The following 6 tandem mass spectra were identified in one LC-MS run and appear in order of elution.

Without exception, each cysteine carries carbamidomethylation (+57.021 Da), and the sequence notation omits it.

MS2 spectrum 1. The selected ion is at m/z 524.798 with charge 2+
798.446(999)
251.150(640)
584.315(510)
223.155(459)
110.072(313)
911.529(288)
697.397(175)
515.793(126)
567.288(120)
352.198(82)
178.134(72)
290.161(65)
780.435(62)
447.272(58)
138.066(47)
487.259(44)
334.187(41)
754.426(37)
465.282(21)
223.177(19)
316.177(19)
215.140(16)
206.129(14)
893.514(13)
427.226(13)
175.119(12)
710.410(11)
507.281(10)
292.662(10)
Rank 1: HLTLPPQSR
Estimated probability: 0.99
Chemical formula: C46H77N15O13 | Protein's organism: Homo sapiens | Stretches of unproven order: P6-S8
Interpreted peaks:
798.446  y7
251.150  b2
584.315  y5
223.155  a2
110.072  immonium H
911.529  y8
697.397  y6
515.793  p-H2O^2
567.288  y5-NH3
352.198  b3
780.435  y7-H2O
447.272  b4-H2O
487.259  y4
334.187  b3-H2O
465.282  b4
215.140  LT internal
893.514  y8-H2O
175.119  y1
292.662  y5^2

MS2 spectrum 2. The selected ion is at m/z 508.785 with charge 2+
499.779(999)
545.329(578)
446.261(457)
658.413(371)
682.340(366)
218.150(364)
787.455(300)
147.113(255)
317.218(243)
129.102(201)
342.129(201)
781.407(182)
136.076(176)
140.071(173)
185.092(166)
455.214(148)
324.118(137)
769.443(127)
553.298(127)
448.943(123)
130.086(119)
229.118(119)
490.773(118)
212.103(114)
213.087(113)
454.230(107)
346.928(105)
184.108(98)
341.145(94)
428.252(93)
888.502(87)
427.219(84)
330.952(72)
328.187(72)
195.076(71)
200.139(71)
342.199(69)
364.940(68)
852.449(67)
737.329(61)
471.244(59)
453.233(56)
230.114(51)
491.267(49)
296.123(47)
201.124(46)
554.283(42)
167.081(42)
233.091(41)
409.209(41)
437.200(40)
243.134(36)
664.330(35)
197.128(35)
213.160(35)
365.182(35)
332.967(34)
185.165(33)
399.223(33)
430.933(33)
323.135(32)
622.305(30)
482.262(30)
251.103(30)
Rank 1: QTELVEVAK
Estimated probability: 0.99
Chemical formula: C44H77N11O16 | Protein's organism: Homo sapiens | Stretches of unproven order: none
Interpreted peaks:
499.779  p-H2O^2
545.329  y5
446.261  y4
658.413  y6
682.340  b6-H2O
218.150  y2
787.455  y7
147.113  y1
317.218  y3
129.102  y1-H2O
342.129  b3-NH3
781.407  b7-H2O
455.214  b4-NH3
769.443  y7-H2O
553.298  b5-H2O
130.086  y1-NH3
229.118  VE internal
212.103  b2-H2O
213.087  b2-NH3
454.230  b4-H2O
341.145  b3-H2O
428.252  y4-H2O
888.502  y8
328.187  VEV internal
200.139  y2-H2O
342.199  ELV internal
852.449  b8-H2O
471.244  ELVE internal
230.114  b2
201.124  y2-NH3
554.283  b5-NH3
243.134  EL internal
213.160  LV internal
185.165  LV-CO internal
399.223  VEVA internal

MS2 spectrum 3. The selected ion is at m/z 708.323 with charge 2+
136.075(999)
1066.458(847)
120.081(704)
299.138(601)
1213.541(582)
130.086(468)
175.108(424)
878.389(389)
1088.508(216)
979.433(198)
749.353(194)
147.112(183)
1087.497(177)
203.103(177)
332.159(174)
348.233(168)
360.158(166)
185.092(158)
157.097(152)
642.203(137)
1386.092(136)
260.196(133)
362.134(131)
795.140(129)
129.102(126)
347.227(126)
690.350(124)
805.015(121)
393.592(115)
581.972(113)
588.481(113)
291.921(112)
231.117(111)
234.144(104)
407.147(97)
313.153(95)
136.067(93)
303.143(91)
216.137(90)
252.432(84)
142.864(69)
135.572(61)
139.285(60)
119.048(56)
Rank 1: TTFSTENDMEIK
Estimated probability: 0.99
Chemical formula: C59H94N14O24S | Protein's organism: Homo sapiens | Stretches of unproven order: N7-E10
Interpreted peaks:
1066.458  y9
120.081  immonium F
1213.541  y10
130.086  y1-NH3
175.108  a2
878.389  y7
979.433  y8
749.353  y6
147.112  y1
203.103  b2
332.159  b3-H2O
185.092  b2-H2O
260.196  y2
129.102  y1-H2O

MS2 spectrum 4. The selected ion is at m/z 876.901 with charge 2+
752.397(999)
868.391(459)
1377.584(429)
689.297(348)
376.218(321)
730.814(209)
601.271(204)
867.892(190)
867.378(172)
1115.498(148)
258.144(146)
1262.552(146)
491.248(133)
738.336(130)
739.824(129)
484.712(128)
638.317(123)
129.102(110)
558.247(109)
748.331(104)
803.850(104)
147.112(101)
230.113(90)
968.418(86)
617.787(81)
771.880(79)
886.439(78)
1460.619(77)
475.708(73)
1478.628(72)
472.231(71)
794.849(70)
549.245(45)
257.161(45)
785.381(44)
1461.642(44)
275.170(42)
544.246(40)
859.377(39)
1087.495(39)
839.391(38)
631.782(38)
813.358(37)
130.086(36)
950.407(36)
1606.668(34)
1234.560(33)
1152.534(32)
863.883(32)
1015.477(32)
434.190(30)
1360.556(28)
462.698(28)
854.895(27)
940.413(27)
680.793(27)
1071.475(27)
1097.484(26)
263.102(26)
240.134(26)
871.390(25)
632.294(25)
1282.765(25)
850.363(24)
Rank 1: RWEEHETFFDTQK
Estimated probability: 0.99
Chemical formula: C79H109N21O25 | Protein's organism: Homo sapiens | Stretches of unproven order: R1-E3
Interpreted peaks:
868.391  p-NH3^2
1377.584  b10
689.297  b10^2
376.218  y3
730.814  b11-H2O^2
601.271  b4
867.892  p-H2O^2
867.378  b6
1115.498  b8
258.144  y2-NH3
1262.552  b9
491.248  y4
738.336  b5
739.824  b11^2
484.712  b7^2
638.317  y5
129.102  y1-H2O
558.247  b8^2
803.850  b12^2
147.112  y1
230.113  TQ internal
968.418  b7
886.439  y7
1460.619  b11-H2O
475.708  b7-H2O^2
1478.628  b11
472.231  b3
794.849  b12-H2O^2
549.245  b8-H2O^2
257.161  y2-H2O
785.381  y6
275.170  y2
1087.495  a8
631.782  b9^2
130.086  y1-NH3
950.407  b7-H2O
1606.668  b12
1234.560  a9
1152.534  y9
1015.477  y8
434.190  b6^2
1360.556  b10-NH3
680.793  b10-NH3^2
1097.484  b8-H2O
263.102  FD internal
632.294  y10-H2O^2

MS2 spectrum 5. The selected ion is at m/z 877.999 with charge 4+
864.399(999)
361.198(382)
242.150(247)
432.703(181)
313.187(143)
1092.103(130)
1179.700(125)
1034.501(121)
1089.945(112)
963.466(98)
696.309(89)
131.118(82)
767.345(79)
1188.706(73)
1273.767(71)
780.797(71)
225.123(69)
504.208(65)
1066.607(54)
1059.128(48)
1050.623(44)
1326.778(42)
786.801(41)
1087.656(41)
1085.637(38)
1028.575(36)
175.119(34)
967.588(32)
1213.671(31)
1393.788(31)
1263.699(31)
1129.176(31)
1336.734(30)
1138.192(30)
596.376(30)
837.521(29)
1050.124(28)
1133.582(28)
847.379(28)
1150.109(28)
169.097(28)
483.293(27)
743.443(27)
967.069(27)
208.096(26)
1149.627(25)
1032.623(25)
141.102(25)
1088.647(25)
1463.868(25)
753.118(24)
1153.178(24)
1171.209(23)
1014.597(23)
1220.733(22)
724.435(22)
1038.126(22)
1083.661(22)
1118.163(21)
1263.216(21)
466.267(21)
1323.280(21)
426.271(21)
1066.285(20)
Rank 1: LQALGLQLFVKDPALRLPTVTTVAVPAGYDWR
Estimated probability: 0.99
Chemical formula: C164H262N42O43 | Protein's organism: Homo sapiens | Stretches of unproven order: L1-Q2, F9-V10, P13-T19, G28-D30
Interpreted peaks:
864.399  y7
361.198  y2
242.150  b2
432.703  y7^2
313.187  b3
1092.103  y20^2
1179.700  b22-H2O^2
1034.501  y9
1089.945  y30^3
963.466  y8
696.309  y5
767.345  y6
1188.706  b22^2
1273.767  b24^2
225.123  b2-NH3
504.208  PAGYD internal
1326.778  b12
1087.656  b20^2
1028.575  y28^3
175.119  y1
1213.671  y22^2
1129.176  b21-H2O^2
1336.734  y24^2
1138.192  b21^2
596.376  b6
837.521  b8
1133.582  y10
847.379  y7-NH3
169.097  PA internal
483.293  b5
1149.627  y21^2
141.102  PA-CO internal
724.435  b7
1038.126  b19^2
1083.661  b10
466.267  b5-NH3
1323.280  b25^2
426.271  b4

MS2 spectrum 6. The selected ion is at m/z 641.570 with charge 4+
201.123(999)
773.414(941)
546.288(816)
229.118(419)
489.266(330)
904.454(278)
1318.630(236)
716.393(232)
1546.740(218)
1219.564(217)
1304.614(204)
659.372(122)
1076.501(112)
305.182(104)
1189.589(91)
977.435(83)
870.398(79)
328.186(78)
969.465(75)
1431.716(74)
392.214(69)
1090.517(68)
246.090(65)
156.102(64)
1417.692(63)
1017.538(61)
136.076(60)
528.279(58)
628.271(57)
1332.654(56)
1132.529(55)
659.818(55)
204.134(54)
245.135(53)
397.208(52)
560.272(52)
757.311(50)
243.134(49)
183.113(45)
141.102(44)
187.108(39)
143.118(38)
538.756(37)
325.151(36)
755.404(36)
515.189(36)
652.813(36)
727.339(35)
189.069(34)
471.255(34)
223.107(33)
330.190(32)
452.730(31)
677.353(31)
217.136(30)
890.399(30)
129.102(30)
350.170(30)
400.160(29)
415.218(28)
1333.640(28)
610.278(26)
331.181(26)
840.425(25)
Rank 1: DIVSYVIDHFDIEIMGGLGPSTGK
Estimated probability: 0.90
Chemical formula: C115H179N27O37S | Protein's organism: Homo sapiens | Stretches of unproven order: D1-I2, Y5-V6, I7-F10, G23-K24
Interpreted peaks:
201.123  a2
773.414  y9
546.288  y6
229.118  b2
489.266  y5
904.454  y10
716.393  y8
1546.740  b13
1304.614  b11
659.372  y7
305.182  y3
1189.589  b10
328.186  b3
392.214  y4
246.090  MGG internal
1417.692  b12
1017.538  y11
136.076  immonium Y
528.279  y6-H2O
204.134  y2
245.135  y5^2
397.208  b4-H2O
560.272  b5-H2O
243.134  IE internal
187.108  y2-NH3
755.404  y9-H2O
515.189  DHFD internal
652.813  b11^2
189.069  MG internal
471.255  y5-H2O
330.190  y7^2
452.730  y10^2
677.353  b6
129.102  y1-H2O
350.170  VSY internal
400.160  DHF internal
415.218  b4

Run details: The sample comes from Homo sapiens. The protease used was trypsin. Note that fragmentation was by HCD.